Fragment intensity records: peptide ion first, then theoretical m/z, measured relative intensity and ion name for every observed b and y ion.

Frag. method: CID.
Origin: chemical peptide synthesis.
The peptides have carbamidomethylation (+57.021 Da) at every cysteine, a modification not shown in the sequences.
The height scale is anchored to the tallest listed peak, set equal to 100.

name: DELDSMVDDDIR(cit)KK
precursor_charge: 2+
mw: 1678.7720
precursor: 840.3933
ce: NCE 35
x: [775.431,782.880,790.329,660.404,1248.494,718.359,1020.383,1207.599,905.356,275.208,604.303,661.816,890.458,473.188,989.526,545.377,1135.410,1533.674,1405.579,691.260,703.293,767.341,245.077,560.787,358.161,432.293,1120.567,1322.626,560.220,445.733,1435.710,495.267]
y: [100,86,65,56,56,52,41,38,37,36,36,29,26,24,23,21,21,21,20,16,16,16,15,15,13,12,12,12,11,10,10,5]
ion: ["y6+","y13++","b7+","y5+","b11+","y12++","b9+","y10+","b8+","y2+","y10++","y11++","y7+","b4+","y8+","y4+","b10+","b13+","b12+","b6+","b12++","b13++","b2+","y9++","b3+","y3+","y9+","y11+","b5+","y7++","y12+","y8++"]

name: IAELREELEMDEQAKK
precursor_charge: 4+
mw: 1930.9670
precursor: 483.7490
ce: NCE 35
x: [606.968,583.356,540.275,185.128,425.210,302.177,502.580,546.274,665.321]
y: [100,99,14,4,3,2,1,1,1]
ion: ["y15+++","b5+","y13+++","b2+","y7++","y5++","y12+++","y9++","b11++"]

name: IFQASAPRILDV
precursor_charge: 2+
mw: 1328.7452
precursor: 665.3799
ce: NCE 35
x: [712.435,606.840,870.504,618.325,1097.647,460.255,535.304,389.218,492.785,783.472,547.287,941.541,549.327,261.160,459.281,871.478,984.562,615.382,1069.600,608.838,233.113,436.243,1212.674,356.721,471.274]
y: [100,52,47,43,39,38,34,29,28,26,25,23,19,15,14,13,12,11,11,7,6,6,4,2,2]
ion: ["y6+","b11++","y8+","b6+","b10+","b4+","y10++","b3+","b9++","y7+","b5+","y9+","b10++","b2+","y4+","b8+","b9+","y5+","y10+","y11++","y2+","b8++","b11+","y6++","y9++"]

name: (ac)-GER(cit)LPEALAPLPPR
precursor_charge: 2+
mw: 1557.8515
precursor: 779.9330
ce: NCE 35
x: [1060.615,980.505,579.361,650.398,909.468,369.224,499.251,1190.642,763.482,386.167,692.877,796.384,644.351,725.346,730.417,482.309,1173.699,665.896,595.824,834.520,963.562,417.763,1077.557,455.237,530.811,596.304,1287.694,229.082,272.172,490.756,539.282,587.353,1384.747]
y: [100,98,88,80,70,68,44,38,30,25,24,15,12,12,12,10,9,8,7,7,7,4,4,3,3,3,3,2,2,2,2,2,1]
ion: ["y10+","b9+","y5+","y6+","b8+","y3+","b4+","b11+","y7+","b3+","b13++","b7+","b12++","b6+","y13++","y4+","y11+","y12++","b11++","y8+","y9+","y8++","b10+","b8++","y10++","b5+","b12+","b2+","y2+","b9++","b10++","y11++","b13+"]

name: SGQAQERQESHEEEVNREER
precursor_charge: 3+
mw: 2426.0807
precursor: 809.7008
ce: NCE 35
x: [1062.470,1126.992,707.321,1014.460,304.162,530.755,757.359,913.922,466.233,1367.594,684.300,748.822,1101.492,771.843,997.949,1496.636,401.712,619.779,663.805,835.872,862.877,885.417,273.119,433.204,595.276,601.258,919.899,1060.502,1238.551,1625.679,507.734,589.305,703.348,802.417,813.343,931.459,1042.473]
y: [100,46,28,23,22,16,9,8,7,7,6,6,6,5,5,5,4,4,3,3,3,3,2,2,2,2,2,2,2,2,1,1,1,1,1,1,1]
ion: ["b18++","b19++","y11++","b9+","y2+","y8++","b7+","y14++","y7++","b12+","b12++","b13++","b10+","y12++","b17++","b13+","y6++","b11++","y10++","y13++","b15++","b8+","b3+","y3+","y9++","b6+","b16++","y8+","b11+","b14+","b9++","y4+","y5+","y6+","b14++","y7+","y16++"]

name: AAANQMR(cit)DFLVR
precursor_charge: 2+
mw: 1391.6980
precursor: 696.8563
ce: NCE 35
x: [590.301,649.367,937.492,625.819,806.452,1218.594,534.340,274.187,387.271,1119.525,587.261,1065.551,456.220,744.346,859.373,1006.441,328.162,661.338,533.279,560.266,1179.594,469.250,430.190,503.724,609.800,1250.631,214.119,372.677]
y: [100,80,80,76,68,51,50,42,36,33,26,25,21,21,21,19,15,15,13,9,9,7,4,4,3,3,2,1]
ion: ["y9++","y5+","y7+","y10++","y6+","b11+","y4+","y2+","y3+","b10+","b6+","y8+","b5+","b7+","b8+","b9+","b4+","y11++","y8++","b10++","y9+","y7++","b8++","b9++","b11++","y10+","b3+","b7++"]

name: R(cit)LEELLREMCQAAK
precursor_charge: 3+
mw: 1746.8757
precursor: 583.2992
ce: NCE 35
x: [739.361,577.276,674.839,553.776,497.234,795.903,610.318,837.359,730.355,708.317,666.326,271.176,289.187,354.662,801.392,218.150,400.219,417.246]
y: [100,51,40,32,24,23,21,7,6,4,3,2,2,2,2,1,1,1]
ion: ["y12++","y5+","y11++","y9++","y8++","y13++","y10++","y7+","b11++","y6+","b10++","b2+","y3+","y6++","b13++","y2+","b3+","y4+"]

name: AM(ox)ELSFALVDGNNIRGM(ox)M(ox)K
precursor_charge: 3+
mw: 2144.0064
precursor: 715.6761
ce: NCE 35
x: [963.974,842.911,799.395,584.266,633.800,899.453,690.342,695.307,526.752,461.206,348.122,725.861,978.496,879.428,219.080,548.238,1052.498,498.205,441.184,654.306,766.344,384.199,767.390,926.440,999.958,1093.523,1167.525,881.433,995.476]
y: [100,91,42,39,39,38,20,19,17,12,11,11,10,8,6,6,6,4,3,3,3,2,2,2,2,2,2,1,1]
ion: ["y17++","y15++","y14++","y10++","y11++","y16++","y12++","b6+","y9++","b4+","b3+","y13++","b9+","b8+","b2+","b5+","y9+","y4+","y3+","y5+","b7+","y6++","y6+","b17++","b18++","b10+","y10+","y7+","y8+"]

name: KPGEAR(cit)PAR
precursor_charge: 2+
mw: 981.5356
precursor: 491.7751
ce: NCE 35
x: [483.256,427.728,757.395,854.448,226.155,343.209,412.219,571.331,808.431]
y: [100,13,5,5,4,3,2,1,1]
ion: ["b5+","y8++","y7+","y8+","b2+","y3+","b4+","y5+","b8+"]

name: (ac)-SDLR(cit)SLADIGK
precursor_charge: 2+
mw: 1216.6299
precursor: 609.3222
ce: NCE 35
x: [703.398,432.245,1014.510,358.161,503.282,786.399,204.134,860.484,515.246,901.426,544.801,317.218,602.278,616.366,715.362,1071.532,487.287,536.269,430.745,507.759,1088.595,245.077,973.568,308.687,451.217]
y: [100,60,56,51,51,46,31,31,25,20,17,14,14,11,11,11,10,9,5,4,4,2,2,1,1]
ion: ["y7+","y4+","b9+","b3+","y5+","b7+","y2+","y8+","b4+","b8+","y10++","y3+","b5+","y6+","b6+","b10+","y9++","b10++","y8++","b9++","y10+","b2+","y9+","y6++","b8++"]

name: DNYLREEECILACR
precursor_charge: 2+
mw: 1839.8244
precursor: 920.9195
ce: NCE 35
x: [863.406,792.385,1179.513,1050.471,1049.453,806.385,791.368,1435.652,519.271,662.326,1506.689,406.187,632.355,661.788,1322.568,1666.720,833.864,1209.484]
y: [100,10,8,7,6,5,4,4,3,3,3,2,2,2,2,2,1,1]
ion: ["y13++","y6+","y9+","y8+","b8+","y12++","b6+","b11+","y4+","b5+","b12+","y3+","y5+","b10++","b10+","b13+","b13++","b9+"]